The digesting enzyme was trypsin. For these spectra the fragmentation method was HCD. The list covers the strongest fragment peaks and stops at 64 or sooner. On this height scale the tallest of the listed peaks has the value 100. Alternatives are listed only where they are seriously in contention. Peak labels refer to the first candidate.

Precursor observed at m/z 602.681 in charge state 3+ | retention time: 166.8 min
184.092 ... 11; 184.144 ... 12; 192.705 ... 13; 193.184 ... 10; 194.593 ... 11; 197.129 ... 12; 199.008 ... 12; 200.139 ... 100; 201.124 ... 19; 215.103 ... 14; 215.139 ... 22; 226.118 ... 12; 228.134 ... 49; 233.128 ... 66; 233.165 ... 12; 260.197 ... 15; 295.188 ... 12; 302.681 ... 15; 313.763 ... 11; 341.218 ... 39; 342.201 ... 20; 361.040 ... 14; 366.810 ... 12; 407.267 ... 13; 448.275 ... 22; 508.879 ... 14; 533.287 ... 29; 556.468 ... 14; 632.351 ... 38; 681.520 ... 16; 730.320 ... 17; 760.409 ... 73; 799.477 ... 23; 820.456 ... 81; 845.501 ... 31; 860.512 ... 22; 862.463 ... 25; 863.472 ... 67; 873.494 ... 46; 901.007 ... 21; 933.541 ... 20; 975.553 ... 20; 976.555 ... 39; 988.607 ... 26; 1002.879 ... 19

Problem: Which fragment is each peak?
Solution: 260.197: y2 +IK, 407.267: y3 +F, 820.456: y7, 933.541: y8 +L, 533.287: b4, 632.351: b5 +V, 760.409: b6 +Q, 873.494: b7 +L, 845.501: a7, 341.218: int(VQL)

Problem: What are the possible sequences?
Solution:
* VRNYVQLLGQDIFIK 99%

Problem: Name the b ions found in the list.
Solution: b4, b5, b6 and b7.

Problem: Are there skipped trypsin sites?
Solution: Yes, 1: after R2.